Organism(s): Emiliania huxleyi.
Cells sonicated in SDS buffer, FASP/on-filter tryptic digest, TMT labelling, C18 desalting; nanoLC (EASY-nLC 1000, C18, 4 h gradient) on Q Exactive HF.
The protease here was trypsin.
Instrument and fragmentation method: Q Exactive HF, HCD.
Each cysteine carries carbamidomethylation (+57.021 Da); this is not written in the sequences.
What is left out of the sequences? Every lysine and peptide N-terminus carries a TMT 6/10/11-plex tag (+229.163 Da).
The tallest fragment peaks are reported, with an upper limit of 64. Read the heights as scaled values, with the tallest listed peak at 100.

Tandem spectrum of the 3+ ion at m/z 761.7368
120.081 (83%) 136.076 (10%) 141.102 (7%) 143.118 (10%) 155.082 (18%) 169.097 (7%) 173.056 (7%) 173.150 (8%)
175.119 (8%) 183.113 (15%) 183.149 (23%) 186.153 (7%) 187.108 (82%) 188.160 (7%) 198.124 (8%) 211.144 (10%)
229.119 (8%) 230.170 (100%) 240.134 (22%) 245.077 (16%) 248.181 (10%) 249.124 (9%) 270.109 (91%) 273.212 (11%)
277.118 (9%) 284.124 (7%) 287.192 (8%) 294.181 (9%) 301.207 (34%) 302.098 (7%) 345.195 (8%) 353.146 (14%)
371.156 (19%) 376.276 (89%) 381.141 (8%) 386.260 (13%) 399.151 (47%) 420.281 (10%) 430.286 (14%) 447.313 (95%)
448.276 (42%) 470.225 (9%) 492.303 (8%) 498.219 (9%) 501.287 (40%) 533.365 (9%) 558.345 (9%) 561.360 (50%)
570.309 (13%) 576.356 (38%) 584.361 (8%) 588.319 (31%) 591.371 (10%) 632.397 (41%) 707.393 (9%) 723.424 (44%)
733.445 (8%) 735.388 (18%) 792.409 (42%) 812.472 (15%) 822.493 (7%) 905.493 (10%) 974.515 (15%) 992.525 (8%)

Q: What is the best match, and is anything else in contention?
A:
1) GVDSFGLSAPGDEVFEAK: 0.99

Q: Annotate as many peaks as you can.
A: 230.170 cleaved tag, 447.313 y2, 270.109 internal-PGD, 376.276 y1, 120.081 Imm-F, 399.151 internal-PGDE, 723.424 y4, 792.409 b6, 501.287 b3, 576.356 y3, 588.319 b4, 735.388 b5, 974.515 b8-H2O, 430.286 y2-NH3, 386.260 b2, 570.309 b4-H2O, 905.493 b7, 558.345 y3-H2O, 707.393 a5, 498.219 internal-PGDEV, 992.525 b8, 287.192 b1, 302.098 internal-GDE, 822.493 y5

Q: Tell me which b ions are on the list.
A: b1, b2, b3, b4, b5, b6, b7 and b8.

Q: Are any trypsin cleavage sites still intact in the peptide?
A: Missed cleavages: none.